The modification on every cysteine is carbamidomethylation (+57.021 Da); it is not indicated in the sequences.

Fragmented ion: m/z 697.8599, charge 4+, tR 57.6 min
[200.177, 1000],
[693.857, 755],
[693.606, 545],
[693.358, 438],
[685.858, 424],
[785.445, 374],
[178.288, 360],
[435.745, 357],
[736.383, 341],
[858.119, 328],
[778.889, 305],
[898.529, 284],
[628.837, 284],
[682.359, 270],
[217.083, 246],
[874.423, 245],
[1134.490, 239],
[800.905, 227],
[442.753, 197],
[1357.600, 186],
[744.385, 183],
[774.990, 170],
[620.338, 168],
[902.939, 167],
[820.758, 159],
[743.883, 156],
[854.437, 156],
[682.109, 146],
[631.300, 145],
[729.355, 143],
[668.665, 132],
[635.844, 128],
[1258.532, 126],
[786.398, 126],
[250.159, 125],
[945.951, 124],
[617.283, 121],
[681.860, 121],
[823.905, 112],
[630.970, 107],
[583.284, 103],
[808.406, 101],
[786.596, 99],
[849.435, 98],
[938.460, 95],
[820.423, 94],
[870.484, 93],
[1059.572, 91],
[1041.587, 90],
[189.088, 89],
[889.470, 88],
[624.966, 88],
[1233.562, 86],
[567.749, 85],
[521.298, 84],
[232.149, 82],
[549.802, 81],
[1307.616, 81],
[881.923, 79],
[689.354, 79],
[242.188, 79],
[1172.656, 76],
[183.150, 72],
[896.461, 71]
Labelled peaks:
870.484  y7
435.745  y7(2+)
549.802  y9(2+) +ID
628.837  y11(2+) +GT
685.858  y12(2+) +N
736.383  y13(2+) +T
800.905  y14(2+) +E
874.423  y15(2+) +M(ox)
583.284  y15(3+)
945.951  y16(2+) +E(me)
630.970  y16(3+)
668.665  y17(3+) +I
820.423  y21(3+)
858.119  y22(3+) +L
896.461  y23(3+) +D
217.083  b2 +TD
785.445  b7
898.529  b8 +I
1041.587  b9 +E(me)
521.298  b9(2+)
189.088  a2
681.860  parent-CH4SO(4+)
693.358  parent-H2O(4+)
693.606  parent-NH3(4+)
242.188  int. KL
631.300  y16(3+) 13C
682.109  parent-CH4SO(4+) 13C
682.359  parent-CH4SO(4+) 13C2
693.857  parent-NH3(4+) 13C
820.758  y21(3+) 13C
Assignment: TDLDKLVIE(me)M(ox)ETNGTIDPEEAIRR
ID confidence: 0.90
Modified residues: methylation on E9 and oxidation on M10; Chemical formula: C117H198N32O44S; Calculated mass: 2787.3960 Da; Precursor error: +5.2 ppm; Cleavages seen: 12 of 23; Organism: Escherichia coli; Stretches of unproven order: D4-V7, G14-T15, I16-D17, P18-R24

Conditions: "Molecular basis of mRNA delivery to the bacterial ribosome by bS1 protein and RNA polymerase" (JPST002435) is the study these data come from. Origin (species): Escherichia coli. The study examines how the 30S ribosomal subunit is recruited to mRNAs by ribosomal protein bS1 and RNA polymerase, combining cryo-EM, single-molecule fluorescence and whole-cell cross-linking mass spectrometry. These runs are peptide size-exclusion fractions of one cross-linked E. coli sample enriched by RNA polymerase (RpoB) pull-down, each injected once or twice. Sample details: fraction: peptide SEC fraction 7. Digestion was done with trypsin. For these measurements the instrument was Orbitrap Fusion Lumos and fragmentation was done by HCD.